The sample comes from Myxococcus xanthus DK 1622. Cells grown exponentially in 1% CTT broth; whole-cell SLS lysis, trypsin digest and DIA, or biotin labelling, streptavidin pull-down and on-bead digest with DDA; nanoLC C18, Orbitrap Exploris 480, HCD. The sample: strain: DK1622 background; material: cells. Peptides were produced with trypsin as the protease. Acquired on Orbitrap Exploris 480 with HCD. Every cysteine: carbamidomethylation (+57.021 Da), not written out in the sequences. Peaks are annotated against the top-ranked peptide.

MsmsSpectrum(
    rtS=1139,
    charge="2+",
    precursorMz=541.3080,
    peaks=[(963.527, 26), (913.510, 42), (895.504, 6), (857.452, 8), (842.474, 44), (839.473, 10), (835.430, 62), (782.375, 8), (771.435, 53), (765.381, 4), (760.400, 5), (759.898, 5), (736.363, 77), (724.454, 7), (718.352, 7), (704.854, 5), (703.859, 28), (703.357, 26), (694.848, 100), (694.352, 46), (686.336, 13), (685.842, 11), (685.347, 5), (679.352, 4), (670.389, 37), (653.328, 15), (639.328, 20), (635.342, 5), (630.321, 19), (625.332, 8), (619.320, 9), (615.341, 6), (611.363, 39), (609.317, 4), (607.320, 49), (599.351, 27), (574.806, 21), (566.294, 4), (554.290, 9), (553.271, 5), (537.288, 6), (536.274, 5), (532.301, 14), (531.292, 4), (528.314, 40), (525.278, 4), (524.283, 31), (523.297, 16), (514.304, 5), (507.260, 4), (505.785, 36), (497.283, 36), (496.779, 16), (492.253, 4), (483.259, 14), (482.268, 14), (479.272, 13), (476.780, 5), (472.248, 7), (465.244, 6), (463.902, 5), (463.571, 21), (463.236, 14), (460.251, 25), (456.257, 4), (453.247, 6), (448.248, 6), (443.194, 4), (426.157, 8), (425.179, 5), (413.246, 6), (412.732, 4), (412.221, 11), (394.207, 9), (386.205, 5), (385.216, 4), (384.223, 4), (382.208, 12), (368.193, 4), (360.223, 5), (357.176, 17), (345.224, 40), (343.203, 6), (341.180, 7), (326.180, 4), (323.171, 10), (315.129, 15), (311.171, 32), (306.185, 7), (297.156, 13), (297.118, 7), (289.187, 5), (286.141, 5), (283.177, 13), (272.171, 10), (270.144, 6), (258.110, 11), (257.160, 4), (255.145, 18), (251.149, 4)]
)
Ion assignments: y3 +AAK at 289.187, y4 +A at 360.223, y6 +PA at 528.314, y7 +A at 599.351, y8 +A at 670.389, y9 +T at 771.435, y10 +A at 842.474, y11 +A at 913.510, y12(2+) +P at 505.785, b4 at 311.171, b5 +T at 412.221, b6 +A at 483.259, b7 +A at 554.290, y10-H2O(2+) at 412.732, y11-H2O at 895.504, y12-H2O(2+) at 496.779, b5-H2O at 394.207, b6-H2O at 465.244, a4 at 283.177, a5 at 384.223, prec-H2O(2+) at 532.301, int(PAAT) at 341.180, int(PAAAA) at 382.208
Sequences that fit:
- APAATAAPAAAAK (prob. 0.90)
Elemental formula: C47H80N14O15; Theoretical neutral mass: 1080.5928 Da; Mass error: +8.0 ppm; Bond coverage: 9 of 12; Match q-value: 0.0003; Source protein: Uncharacterized protein (MXAN_2454, Q1D9J9); Organism: Myxococcus xanthus